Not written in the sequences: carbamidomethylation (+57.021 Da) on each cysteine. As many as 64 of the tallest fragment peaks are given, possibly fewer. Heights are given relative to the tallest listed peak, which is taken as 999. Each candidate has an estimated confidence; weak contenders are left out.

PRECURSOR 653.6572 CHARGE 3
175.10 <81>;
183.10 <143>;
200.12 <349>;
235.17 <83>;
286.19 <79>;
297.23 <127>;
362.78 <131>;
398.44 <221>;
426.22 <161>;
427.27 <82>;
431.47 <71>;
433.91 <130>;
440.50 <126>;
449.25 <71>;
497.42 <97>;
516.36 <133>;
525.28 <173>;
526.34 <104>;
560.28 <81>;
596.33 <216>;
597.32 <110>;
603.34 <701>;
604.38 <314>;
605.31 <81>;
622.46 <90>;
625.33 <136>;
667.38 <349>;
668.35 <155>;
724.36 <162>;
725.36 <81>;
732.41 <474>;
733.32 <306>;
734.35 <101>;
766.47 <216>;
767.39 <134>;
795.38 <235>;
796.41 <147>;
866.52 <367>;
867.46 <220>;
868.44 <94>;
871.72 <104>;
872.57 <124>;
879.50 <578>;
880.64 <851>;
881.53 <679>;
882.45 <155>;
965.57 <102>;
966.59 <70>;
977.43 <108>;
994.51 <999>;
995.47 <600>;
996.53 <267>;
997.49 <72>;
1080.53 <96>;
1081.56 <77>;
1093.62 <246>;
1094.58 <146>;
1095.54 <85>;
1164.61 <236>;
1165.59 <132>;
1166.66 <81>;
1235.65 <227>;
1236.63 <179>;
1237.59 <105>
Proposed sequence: AQPAQEVAAVDFESNNIR, confident
Theoretical neutral mass: 1957.9494 Da
Precursor error: +0.2 ppm
Backbone bonds with an ion: 12 of 17
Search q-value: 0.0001
From protein: Protein moonraker (KIAA0753, Q2KHM9)
Residues: 719-736
Stretches of unproven order: A1-Q2, A4-E6, N15-I17
Marked peaks: {"175.10": "y1+", "183.10": "b2-NH3+", "200.12": "b2+", "297.23": "b3+", "398.44": "b8++", "431.47": "y7-H2O++", "433.91": "b9++", "440.50": "y7++", "516.36": "y4+", "603.34": "y5+", "604.38": "y5+ 13C", "625.33": "b6+", "724.36": "b7+", "725.36": "b7+ 13C", "732.41": "y6+", "795.38": "b8+", "866.52": "b9+", "867.46": "b9+ 13C", "879.50": "y7+", "880.64": "y16++", "965.57": "b10+", "966.59": "b10+ 13C", "977.43": "y8-NH3+", "994.51": "y8+", "995.47": "y8+ 13C", "1080.53": "b11+", "1081.56": "b11+ 13C", "1093.62": "y9+", "1094.58": "y9+ 13C", "1164.61": "y10+", "1165.59": "y10+ 13C", "1235.65": "y11+", "1236.63": "y11+ 13C"}

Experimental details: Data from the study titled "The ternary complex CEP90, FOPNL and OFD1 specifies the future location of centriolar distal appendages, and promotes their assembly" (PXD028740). The analysed material came from Homo sapiens. Recorded for this sample: strain: HEK293 Flp-In T-REx; material: centrosome-nucleus complexes; extract: streptavidin pull-down (BioID). The digestion used trypsin. MS instrument: Orbitrap Fusion | fragmentation: CID. Fragment m/z values are accurate only to about 0.5.